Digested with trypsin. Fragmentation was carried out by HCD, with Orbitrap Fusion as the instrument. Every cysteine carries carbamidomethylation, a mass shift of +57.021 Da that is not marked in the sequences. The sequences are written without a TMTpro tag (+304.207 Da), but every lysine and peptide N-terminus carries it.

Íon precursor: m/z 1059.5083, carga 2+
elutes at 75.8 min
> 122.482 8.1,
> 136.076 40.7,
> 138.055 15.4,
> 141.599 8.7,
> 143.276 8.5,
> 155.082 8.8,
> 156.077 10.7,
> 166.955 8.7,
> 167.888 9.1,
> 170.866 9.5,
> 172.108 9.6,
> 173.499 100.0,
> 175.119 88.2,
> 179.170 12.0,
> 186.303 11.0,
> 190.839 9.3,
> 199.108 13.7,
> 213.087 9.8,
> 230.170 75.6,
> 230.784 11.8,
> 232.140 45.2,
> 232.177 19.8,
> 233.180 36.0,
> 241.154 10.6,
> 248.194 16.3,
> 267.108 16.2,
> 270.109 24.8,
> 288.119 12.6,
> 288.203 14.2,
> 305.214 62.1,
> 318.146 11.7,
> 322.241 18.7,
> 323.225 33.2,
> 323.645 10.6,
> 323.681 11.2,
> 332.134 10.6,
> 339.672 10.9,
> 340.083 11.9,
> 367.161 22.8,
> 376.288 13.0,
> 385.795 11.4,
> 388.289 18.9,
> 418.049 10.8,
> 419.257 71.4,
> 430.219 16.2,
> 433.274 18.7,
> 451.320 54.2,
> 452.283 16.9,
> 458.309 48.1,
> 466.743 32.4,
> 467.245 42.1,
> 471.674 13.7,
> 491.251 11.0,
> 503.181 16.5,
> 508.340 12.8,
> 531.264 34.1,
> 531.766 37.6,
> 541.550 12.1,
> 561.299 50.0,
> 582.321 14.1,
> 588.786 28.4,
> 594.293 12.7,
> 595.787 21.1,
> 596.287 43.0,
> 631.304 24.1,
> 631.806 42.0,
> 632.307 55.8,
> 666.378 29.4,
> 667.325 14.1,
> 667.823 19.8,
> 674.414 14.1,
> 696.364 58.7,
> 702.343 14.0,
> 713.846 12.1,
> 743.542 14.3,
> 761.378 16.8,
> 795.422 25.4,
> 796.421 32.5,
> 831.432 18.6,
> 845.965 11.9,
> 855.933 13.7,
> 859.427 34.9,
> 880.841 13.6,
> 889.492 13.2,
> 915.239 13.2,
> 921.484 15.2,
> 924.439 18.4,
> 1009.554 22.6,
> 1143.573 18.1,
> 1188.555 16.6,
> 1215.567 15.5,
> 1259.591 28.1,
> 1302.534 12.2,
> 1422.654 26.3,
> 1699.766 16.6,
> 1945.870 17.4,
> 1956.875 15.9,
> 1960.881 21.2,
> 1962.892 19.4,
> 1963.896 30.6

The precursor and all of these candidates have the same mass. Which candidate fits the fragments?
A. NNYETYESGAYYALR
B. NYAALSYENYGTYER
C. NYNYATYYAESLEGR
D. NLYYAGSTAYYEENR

Best fit: C

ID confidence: firm
Marked peaks:
m/z 175.12: y1
m/z 232.14: y2
m/z 561.30: y5
m/z 761.38: y7
m/z 924.44: y8
m/z 1188.56: y10
m/z 1259.59: y11
m/z 1422.65: y12
m/z 1699.77: y14
m/z 419.26: b1
m/z 582.32: b2
m/z 696.36: b3
m/z 859.43: b4
m/z 831.43: a4
m/z 270.11: AES-18 internal
m/z 288.12: AES internal
m/z 136.08: imm. Y
m/z 305.21: tag ion